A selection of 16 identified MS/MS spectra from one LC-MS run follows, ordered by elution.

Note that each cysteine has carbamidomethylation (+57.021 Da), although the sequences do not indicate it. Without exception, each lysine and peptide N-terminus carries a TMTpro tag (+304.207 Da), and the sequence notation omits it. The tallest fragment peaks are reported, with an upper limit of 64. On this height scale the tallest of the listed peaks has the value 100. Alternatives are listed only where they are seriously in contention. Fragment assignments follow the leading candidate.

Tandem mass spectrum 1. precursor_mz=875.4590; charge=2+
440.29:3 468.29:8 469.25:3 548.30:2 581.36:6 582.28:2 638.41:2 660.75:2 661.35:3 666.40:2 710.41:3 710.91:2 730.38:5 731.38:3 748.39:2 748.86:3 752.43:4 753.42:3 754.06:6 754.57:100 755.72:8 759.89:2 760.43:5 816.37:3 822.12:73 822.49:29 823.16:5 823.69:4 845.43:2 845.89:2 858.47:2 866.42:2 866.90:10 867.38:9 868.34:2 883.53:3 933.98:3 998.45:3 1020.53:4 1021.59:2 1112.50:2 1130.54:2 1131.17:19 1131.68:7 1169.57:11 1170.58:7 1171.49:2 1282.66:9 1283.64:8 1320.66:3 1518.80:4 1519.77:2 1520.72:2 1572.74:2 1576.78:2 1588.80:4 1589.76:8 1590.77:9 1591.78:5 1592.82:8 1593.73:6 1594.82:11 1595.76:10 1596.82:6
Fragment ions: 730.38 y7, 867.38 y8 +H, 998.45 y9 +M, 1112.50 y10 +N, 1169.57 y11 +G, 1282.66 y12 +I, 468.29 b1 +Y, 581.36 b2 +I, 638.41 b3 +G, 752.43 b4 +N, 883.53 b5 +M, 1020.53 b6 +H, 1320.66 b9 +GNE, 1518.80 b11 +VV, 866.42 b5-NH3, 440.29 a1, 469.25 b1 isotope, 582.28 b2 isotope, 731.38 y7 isotope, 868.34 y8 isotope, 1021.59 b6 isotope, 1170.58 y11 isotope, 1283.64 y12 isotope, 1519.77 b11 isotope
Match: YIGNMHGNEVVGR (90%)
Modified residues: only the fixed ones; Precursor neutral mass: 1748.903 Da

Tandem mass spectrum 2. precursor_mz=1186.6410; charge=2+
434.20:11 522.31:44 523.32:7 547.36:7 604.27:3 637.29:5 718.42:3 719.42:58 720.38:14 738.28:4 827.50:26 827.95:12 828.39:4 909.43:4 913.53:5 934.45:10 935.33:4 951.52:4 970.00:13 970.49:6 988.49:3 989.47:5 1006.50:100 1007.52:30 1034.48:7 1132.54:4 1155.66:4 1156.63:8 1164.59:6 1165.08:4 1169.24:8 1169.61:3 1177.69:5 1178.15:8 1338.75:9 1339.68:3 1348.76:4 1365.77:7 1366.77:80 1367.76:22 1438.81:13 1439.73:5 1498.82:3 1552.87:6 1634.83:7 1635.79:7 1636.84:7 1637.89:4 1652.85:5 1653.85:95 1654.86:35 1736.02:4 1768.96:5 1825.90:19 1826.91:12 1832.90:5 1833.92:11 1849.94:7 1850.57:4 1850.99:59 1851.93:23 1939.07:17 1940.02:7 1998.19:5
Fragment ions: 522.31 y4, 637.29 y5 +D, 738.28 y6 +T, 909.43 y8 +GN, 1006.50 y9 +P, 1438.81 y10 +K, 1552.87 y11 +N, 1653.85 y12 +T, 827.50 y12++, 1768.96 y13 +D, 1825.90 y14 +G, 913.53 y14++, 1939.07 y15 +I, 970.00 y15++, 434.20 b1 +E, 547.36 b2 +I, 604.27 b3 +G, 719.42 b4 +D, 934.45 b6 +TN, 1366.77 b7 +K, 1634.83 b10 +PGN, 1736.02 b11 +T, 1850.99 b12 +D, 1998.19 b13 +F, 988.49 y9-H2O, 989.47 y9-NH3, 1348.76 b7-H2O, 1832.90 b12-H2O, 1833.92 b12-NH3, 1338.75 a7, 1177.69 parent-H2O++, 523.32 y4 isotope, 935.33 b6 isotope, 1007.52 y9 isotope, 1367.76 b7 isotope, 1439.73 y10 isotope, 1654.86 y12 isotope, 1826.91 y14 isotope, 1851.93 b12 isotope, 1940.02 y15 isotope
Match: EIGDTNKPGNTDFSIR (99%)
Modified residues: only the fixed ones; Precursor neutral mass: 2371.267 Da

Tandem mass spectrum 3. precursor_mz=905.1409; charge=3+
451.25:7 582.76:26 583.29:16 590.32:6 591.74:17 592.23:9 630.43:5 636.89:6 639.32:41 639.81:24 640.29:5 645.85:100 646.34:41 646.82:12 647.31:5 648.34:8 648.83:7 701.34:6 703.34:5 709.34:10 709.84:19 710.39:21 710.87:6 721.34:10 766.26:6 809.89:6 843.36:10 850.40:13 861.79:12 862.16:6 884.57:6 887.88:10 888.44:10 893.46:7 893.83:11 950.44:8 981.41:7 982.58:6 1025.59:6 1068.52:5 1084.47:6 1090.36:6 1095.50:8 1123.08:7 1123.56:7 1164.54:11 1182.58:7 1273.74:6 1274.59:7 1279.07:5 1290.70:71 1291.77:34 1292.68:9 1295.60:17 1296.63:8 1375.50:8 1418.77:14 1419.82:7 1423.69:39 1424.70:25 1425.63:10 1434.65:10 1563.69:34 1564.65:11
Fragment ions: 1290.70 y9, 645.85 y9++, 1418.77 y10 +Q, 710.39 y10++, 590.32 b3 +DAV, 721.34 b4 +M, 850.40 b5 +E, 981.41 b6 +M, 1095.50 b7 +N, 1182.58 b8 +S, 591.74 b8++, 1295.60 b9 +I, 648.34 b9++, 1423.69 b10 +Q, 1025.59 b13++ +PPK, 1273.74 y9-NH3, 636.89 y9-H2O++, 1164.54 b8-H2O, 639.32 b9-H2O++, 1291.77 y9 isotope, 1296.63 b9 isotope, 1419.82 y10 isotope, 1424.70 b10 isotope
Match: DAVMEMNSIQPPKETTTNV (99%)
Modified residues: only the fixed ones; Precursor neutral mass: 2712.401 Da

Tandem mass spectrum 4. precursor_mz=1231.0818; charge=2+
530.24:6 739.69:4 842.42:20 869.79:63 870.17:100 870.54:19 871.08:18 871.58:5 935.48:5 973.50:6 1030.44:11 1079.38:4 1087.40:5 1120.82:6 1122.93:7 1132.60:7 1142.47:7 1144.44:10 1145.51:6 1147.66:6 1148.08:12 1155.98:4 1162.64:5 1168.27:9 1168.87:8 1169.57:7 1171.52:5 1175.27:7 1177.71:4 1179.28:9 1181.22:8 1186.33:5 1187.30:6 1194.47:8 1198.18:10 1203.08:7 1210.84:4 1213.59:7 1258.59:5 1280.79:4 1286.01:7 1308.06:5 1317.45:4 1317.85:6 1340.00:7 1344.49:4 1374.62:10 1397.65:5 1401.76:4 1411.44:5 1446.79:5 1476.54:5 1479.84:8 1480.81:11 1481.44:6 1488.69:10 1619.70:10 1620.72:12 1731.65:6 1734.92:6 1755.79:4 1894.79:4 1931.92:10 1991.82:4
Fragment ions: 530.24 y4, 1030.44 y9, 1144.44 y10 +N, 1374.62 y12 +TE, 1619.70 y14 +MN, 1734.92 y15 +D, 1894.79 y16 +C, 842.42 b4, 1087.40 b6 +MN, 1317.45 b8 +TE, 1731.65 b12, 1931.92 b14 +TV, 1171.52 b7-NH3, 1488.69 y13 or b10, 1145.51 y10 isotope, 1620.72 y14 isotope
Match: VYCDMNTENGGWTVIQNR (90%)
Modified residues: only the fixed ones; Precursor neutral mass: 2460.149 Da

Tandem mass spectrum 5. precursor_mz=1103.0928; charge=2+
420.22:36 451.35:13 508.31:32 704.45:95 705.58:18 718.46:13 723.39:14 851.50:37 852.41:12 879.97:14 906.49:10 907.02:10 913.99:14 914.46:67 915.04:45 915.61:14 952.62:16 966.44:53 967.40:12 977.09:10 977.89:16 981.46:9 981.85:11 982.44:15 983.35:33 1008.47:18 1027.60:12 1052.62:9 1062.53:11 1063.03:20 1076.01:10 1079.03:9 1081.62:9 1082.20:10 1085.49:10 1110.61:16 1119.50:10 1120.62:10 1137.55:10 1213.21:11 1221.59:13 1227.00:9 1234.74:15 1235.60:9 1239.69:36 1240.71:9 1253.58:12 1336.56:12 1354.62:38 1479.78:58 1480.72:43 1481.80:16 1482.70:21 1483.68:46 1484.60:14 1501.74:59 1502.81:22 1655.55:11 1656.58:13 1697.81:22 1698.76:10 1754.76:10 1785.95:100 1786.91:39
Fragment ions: 451.35 y1 +K, 508.31 y2 +G, 704.45 y4 +PV, 851.50 y5 +F, 952.62 y6 +T, 1110.61 y8 +GT, 1239.69 y9 +E, 1482.70 y11 +QD, 1785.95 y14 +GFV, 420.22 b1 +D, 723.39 b4 +GFV, 966.44 b6 +QD, 1253.58 b9 +EGT, 1501.74 b11 +TF, 1697.81 b13 +PV, 1754.76 b14 +G, 1336.56 b10-H2O, 1483.68 b11-H2O, 1354.62 y10 or b10, 705.58 y4 isotope, 852.41 y5 isotope, 967.40 b6 isotope, 1240.71 y9 isotope, 1484.60 b11-H2O isotope, 1502.81 b11 isotope, 1698.76 b13 isotope, 1786.91 y14 isotope
Match: DGFVQDEGTTFPVGK (99%)
Modified residues: only the fixed ones; Precursor neutral mass: 2204.171 Da

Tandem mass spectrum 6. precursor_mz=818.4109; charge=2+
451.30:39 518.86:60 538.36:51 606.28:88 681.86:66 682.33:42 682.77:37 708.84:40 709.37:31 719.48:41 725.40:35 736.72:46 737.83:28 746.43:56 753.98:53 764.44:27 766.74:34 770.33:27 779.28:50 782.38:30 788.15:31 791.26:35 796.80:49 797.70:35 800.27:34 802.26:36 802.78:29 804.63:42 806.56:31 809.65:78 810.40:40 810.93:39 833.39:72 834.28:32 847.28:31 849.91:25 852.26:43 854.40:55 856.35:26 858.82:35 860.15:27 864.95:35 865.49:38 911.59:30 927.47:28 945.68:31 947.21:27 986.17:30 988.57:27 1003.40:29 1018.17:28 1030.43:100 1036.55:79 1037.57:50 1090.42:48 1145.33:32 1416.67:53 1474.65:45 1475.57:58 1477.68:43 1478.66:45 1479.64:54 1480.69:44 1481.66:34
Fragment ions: 770.33 y6, 1030.43 y8 +LF, 1145.33 y9 +D, 606.28 b3 +GED, 719.48 b4 +L, 809.65 parent-H2O++
Match: GEDLFFNYGNR (90%)
Modified residues: only the fixed ones; Precursor neutral mass: 1634.807 Da

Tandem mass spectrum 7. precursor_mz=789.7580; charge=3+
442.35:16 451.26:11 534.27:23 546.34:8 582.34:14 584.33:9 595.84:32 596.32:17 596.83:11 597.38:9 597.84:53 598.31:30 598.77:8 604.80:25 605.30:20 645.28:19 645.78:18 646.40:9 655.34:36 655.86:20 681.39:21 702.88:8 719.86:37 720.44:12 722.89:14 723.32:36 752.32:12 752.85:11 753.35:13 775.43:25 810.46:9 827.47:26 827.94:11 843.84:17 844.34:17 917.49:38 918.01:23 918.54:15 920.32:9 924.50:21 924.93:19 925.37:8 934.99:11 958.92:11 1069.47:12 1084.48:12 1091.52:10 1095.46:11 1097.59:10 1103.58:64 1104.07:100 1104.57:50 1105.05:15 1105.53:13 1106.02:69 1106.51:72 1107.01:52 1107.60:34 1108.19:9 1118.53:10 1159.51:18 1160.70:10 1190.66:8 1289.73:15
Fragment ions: 451.26 y1 +K, 582.34 y2 +M, 810.46 y4 +EV, 604.80 y7++ +REI, 917.49 y12++, 534.27 b3 +GGD, 1159.51 b8, 723.32 b10++ +RE, 958.92 b14++, 681.39 y3 or b4, 843.84 b12++ or y11++, 1160.70 b8 isotope
Match: GGDFLYSDREIEVMK (90%)
Modified residues: only the fixed ones; Precursor neutral mass: 2366.252 Da

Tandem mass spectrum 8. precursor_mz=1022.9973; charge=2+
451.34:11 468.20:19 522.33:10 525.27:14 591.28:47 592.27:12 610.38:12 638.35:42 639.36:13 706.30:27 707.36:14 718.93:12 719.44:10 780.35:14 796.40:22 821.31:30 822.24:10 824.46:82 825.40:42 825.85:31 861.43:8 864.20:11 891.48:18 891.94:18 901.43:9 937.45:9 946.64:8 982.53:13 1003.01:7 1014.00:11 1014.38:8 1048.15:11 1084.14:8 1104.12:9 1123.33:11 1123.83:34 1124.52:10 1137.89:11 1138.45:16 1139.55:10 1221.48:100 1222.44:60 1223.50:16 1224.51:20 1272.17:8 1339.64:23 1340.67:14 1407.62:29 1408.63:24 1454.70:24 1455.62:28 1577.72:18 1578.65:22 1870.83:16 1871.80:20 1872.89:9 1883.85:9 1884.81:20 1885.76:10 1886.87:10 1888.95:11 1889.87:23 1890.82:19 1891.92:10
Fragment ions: 591.28 y5, 706.30 y6 +D, 821.31 y7 +D, 1221.48 y11, 1407.62 y12 +W, 1577.72 y14 +GL, 468.20 b1 +Y, 525.27 b2 +G, 638.35 b3 +L, 824.46 b4 +W, 1224.51 b8, 1339.64 b9 +D, 1454.70 b10 +D, 1870.83 b14, 780.35 y14-H2O++, 610.38 a3, 796.40 a4, 1014.00 parent-H2O++, 592.27 y5 isotope, 639.36 b3 isotope, 707.36 y6 isotope, 822.24 y7 isotope, 825.40 b4 isotope, 1222.44 y11 isotope, 1340.67 b9 isotope, 1408.63 y12 isotope, 1871.80 b14 isotope
Match: YGLWPSTDDDISTDR (99%)
Modified residues: only the fixed ones; Precursor neutral mass: 2043.980 Da

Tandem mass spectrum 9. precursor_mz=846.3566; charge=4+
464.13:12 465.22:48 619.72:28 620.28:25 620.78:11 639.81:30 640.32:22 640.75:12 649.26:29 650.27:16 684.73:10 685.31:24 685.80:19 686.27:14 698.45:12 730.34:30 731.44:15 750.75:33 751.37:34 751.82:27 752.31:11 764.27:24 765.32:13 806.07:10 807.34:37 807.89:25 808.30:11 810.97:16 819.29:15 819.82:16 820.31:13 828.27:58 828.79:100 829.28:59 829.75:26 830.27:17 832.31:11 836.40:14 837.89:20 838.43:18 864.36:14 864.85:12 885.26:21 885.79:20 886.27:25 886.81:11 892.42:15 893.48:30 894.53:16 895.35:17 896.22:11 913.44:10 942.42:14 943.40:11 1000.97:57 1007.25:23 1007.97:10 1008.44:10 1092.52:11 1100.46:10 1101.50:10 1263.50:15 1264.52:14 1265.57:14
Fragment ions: 464.13 y3 +CER, 649.26 y5 +GQ, 764.27 y6 +D, 895.35 y7 +M, 828.79 y13++, 885.26 y14++ +N, 465.22 b1 +C, 730.34 b4 +PPA, 893.48 b5 +Y, 807.34 b11++, 864.36 b12++ +N, 650.27 y5 isotope, 731.44 b4 isotope, 765.32 y6 isotope, 894.53 b5 isotope, 896.22 y7 isotope
Match: CPPAYGQCMMLNPPNYCEMDGQCER (90%)
Modified residues: only the fixed ones; Precursor neutral mass: 3381.397 Da

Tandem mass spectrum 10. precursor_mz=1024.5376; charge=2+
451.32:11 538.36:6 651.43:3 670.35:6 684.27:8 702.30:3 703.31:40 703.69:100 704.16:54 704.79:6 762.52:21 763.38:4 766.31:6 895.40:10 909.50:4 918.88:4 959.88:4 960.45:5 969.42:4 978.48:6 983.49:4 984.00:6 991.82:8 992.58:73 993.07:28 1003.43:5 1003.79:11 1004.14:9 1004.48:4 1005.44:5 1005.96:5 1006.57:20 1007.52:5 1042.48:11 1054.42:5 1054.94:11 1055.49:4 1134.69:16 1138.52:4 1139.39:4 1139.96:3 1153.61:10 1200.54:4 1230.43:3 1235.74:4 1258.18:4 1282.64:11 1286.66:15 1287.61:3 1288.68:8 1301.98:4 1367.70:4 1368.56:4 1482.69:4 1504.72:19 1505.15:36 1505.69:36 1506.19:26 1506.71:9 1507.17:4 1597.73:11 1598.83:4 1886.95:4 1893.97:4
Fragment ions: 451.32 y1 +K, 762.52 y4 +PVD, 909.50 y5 +F, 1006.57 y6 +P, 1153.61 y7 +F, 1282.64 y8 +E, 651.43 b3 +QM(ox)A, 766.31 b4 +D, 895.40 b5 +E, 1042.48 b6 +F, 1139.39 b7 +P, 1286.66 b8 +F, 1482.69 b10 +PV, 1597.73 b11 +D, 763.38 y4 isotope, 1007.52 y6 isotope, 1287.61 b8 isotope
Match: QM(ox)ADEFPFPVDK (90%)
Modified residues: oxidation on M2; Precursor neutral mass: 2047.061 Da

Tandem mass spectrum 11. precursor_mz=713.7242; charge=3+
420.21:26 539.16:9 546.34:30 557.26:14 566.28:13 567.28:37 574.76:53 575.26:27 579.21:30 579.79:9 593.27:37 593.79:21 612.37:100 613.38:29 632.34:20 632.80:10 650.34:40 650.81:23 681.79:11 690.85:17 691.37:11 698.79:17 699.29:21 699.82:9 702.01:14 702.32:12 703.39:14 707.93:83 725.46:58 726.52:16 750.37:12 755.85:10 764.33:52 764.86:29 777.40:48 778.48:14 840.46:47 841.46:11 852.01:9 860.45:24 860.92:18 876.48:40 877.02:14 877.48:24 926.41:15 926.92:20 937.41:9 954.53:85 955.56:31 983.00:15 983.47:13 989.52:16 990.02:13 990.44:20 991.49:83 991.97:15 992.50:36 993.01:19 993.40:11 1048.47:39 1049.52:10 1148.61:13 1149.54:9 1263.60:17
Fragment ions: 612.37 y5, 725.46 y6 +L, 840.46 y7 +D, 954.53 y8 +N, 546.34 y9++ +H, 1148.61 y10 +G, 574.76 y10++, 1263.60 y11 +D, 632.34 y11++, 681.79 y12++ +V, 860.45 y15++ +FPL, 420.21 b1 +D, 567.28 b2 +F, 777.40 b4 +PL, 876.48 b5 +V, 991.49 b6 +D, 1048.47 b7 +G, 593.27 b8++ +H, 650.34 b9++ +N, 764.33 b11++ +DL, 877.02 b13++ +PQ, 926.92 b14++ +V, 983.00 b15++ +L, 698.79 b10-H2O++, 613.38 y5 isotope, 726.52 y6 isotope, 778.48 b4 isotope, 841.46 y7 isotope, 955.56 y8 isotope, 1049.52 b7 isotope, 1149.54 y10 isotope
Match: DFPLVDGHNDLPQVLR (99%)
Modified residues: only the fixed ones; Precursor neutral mass: 2138.151 Da

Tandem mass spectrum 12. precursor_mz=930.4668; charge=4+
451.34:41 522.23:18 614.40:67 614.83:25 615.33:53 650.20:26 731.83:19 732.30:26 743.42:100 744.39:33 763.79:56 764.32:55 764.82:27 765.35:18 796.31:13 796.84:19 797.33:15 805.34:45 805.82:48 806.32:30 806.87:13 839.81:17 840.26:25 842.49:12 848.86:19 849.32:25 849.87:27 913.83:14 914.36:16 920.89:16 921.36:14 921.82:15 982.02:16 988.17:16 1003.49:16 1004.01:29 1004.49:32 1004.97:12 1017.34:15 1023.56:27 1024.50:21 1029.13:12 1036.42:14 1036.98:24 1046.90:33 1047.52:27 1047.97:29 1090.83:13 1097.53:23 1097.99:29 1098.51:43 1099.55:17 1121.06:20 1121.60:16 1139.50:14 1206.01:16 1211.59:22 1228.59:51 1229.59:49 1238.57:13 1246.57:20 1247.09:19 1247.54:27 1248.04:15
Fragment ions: 451.34 y1 +K, 614.40 y2 +Y, 743.42 y3 +E, 842.49 y4 +V, 1228.59 y8, 614.83 y8++, 731.83 y10++ +YA, 1004.01 y15++, 1046.90 y16++ +S, 1097.53 y17++ +T, 522.23 b2 +CG, 1023.56 b7, 1246.57 b21++, 1211.59 y8-NH3, 744.39 y3 isotope, 1024.50 b7 isotope, 1229.59 y8 isotope
Match: CGPPPPIDNGDTTSFPLSVYAPDSSVEYK (90%)
Modified residues: only the fixed ones; Precursor neutral mass: 3717.838 Da

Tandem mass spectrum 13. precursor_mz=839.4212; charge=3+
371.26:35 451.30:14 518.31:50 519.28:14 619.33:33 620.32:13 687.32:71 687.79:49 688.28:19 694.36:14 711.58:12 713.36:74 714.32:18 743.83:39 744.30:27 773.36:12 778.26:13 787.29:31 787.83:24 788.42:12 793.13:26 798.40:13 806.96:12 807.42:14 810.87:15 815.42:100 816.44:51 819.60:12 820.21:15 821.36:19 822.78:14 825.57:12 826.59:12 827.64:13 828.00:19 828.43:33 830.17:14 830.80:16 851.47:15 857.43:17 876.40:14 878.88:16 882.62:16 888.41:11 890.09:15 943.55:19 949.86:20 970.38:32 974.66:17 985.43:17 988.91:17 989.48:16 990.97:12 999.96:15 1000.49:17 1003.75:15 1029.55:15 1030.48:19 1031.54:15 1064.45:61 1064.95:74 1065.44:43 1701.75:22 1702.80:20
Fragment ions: 371.26 y3 +PVR, 518.31 y4 +F, 619.33 y5 +T, 815.42 y7 +PV, 943.55 y8 +Q, 1030.48 y9 +S, 830.80 y14++, 694.36 b3 +EME, 857.43 b4 +Y, 970.38 b5 +I, 687.32 b8++ +CNE, 743.83 b9++ +L, 787.29 b10++ +S, 1701.75 b11 +Q, 851.47 b11++, 949.86 b13++ +PV, 999.96 b14++ +T, 798.40 y7-NH3, 821.36 y14-H2O++, 990.97 b14-H2O++, 1064.45 b15-H2O++, 519.28 y4 isotope, 620.32 y5 isotope, 816.44 y7 isotope, 1031.54 y9 isotope, 1702.80 b11 isotope
Match: EMEYICNELSQPVTFPVR (99%)
Modified residues: only the fixed ones; Precursor neutral mass: 2515.242 Da

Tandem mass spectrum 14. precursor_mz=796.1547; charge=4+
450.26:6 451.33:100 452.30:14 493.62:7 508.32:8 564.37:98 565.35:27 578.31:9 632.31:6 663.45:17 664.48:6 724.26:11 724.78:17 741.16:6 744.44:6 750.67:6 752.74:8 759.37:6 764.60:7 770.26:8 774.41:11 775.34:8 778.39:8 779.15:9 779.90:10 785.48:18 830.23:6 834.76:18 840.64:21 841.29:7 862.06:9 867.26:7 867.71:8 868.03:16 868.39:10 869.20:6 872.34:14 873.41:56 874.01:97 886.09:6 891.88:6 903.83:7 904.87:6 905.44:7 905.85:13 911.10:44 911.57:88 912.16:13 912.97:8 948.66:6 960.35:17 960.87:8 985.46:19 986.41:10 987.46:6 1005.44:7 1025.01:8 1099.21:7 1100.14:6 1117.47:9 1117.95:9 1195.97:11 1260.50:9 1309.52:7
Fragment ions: 451.33 y1 +K, 564.37 y2 +L, 663.45 y3 +V, 948.66 y6 +GVE, 752.74 y11++, 868.03 y13++ +TE, 1005.44 y15++ +NC, 1099.21 y17++ +ST, 872.34 b5, 985.46 b6 +I, 903.83 b13++, 960.35 b14++ +L, 1025.01 b15++ +E, 1117.47 b17++ +NA, 1195.97 b19++ +GV, 1260.50 b20++ +E, 1309.52 b21++ +V, 452.30 y1 isotope, 565.35 y2 isotope, 664.48 y3 isotope, 986.41 b6 isotope
Match: SFDSMISTNCTEELENAGVEVLK (99%)
Modified residues: only the fixed ones; Precursor neutral mass: 3180.590 Da

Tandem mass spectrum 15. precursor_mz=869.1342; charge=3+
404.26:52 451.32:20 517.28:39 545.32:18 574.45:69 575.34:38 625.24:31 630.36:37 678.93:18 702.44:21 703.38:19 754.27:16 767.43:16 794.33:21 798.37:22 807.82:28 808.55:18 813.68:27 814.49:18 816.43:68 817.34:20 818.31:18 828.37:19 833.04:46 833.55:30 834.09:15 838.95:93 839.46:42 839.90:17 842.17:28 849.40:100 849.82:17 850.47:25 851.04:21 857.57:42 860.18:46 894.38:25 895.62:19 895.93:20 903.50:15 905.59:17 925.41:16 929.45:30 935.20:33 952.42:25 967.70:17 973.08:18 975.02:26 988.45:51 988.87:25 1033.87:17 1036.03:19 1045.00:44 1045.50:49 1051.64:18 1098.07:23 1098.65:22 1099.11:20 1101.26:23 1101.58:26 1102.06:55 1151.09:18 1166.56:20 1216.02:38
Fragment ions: 517.28 y4, 630.36 y5 +L, 816.43 y7 +GE, 929.45 y8 +I, 952.42 y16++, 574.45 b3 +VGI, 702.44 b5 +GA, 849.40 b6 +F, 838.95 b13++, 895.93 b14++ +I, 1045.50 b17++ +GEL, 1216.02 b20++ +LQT, 1036.03 b17-H2O++, 404.26 b1 or y3, 988.45 b16++ or y17++, 1101.58 y20++ or b18++, 817.34 y7 isotope
Match: VGIGAFPTEQENEIGELLQTR (90%)
Modified residues: only the fixed ones; Precursor neutral mass: 2604.381 Da

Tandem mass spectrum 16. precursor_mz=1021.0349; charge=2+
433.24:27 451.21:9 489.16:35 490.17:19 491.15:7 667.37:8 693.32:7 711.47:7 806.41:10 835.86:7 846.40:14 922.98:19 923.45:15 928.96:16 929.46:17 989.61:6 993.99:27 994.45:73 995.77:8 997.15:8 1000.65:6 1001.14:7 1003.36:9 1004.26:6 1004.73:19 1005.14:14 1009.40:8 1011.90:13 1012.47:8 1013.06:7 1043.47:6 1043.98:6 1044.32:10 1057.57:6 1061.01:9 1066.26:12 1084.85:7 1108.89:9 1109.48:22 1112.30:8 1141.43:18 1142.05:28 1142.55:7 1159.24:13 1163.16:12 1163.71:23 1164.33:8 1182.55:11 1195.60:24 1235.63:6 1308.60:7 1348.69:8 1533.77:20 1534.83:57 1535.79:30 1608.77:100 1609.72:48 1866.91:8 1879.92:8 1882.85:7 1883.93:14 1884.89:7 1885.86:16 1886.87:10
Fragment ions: 693.32 y5, 806.41 y6 +I, 1195.60 y9 +LFE, 1608.77 y13, 433.24 b1 +Q, 846.40 b5, 1235.63 b8 +LFE, 1348.69 b9 +I, 1866.91 b13, 1011.90 parent-H2O++, 1609.72 y13 isotope
Match: QPSNDLFEIFEIER (90%)
Modified residues: only the fixed ones; Precursor neutral mass: 2040.055 Da

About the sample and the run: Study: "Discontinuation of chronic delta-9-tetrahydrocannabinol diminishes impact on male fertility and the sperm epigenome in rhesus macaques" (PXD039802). Sample source (organism): Macaca mulatta. Adult male rhesus macaques consumed daily THC edibles with stepwise dose increases, then stopped THC; each animal served as its own control. Seminal fluid was sampled before THC, at moderate and heavy THC doses, and after discontinuation, and compared by TMT quantitative proteomics. Digested with trypsin. Which instrument? Orbitrap Fusion. Low-resolution MS/MS; allow 0.5 m/z on fragment masses.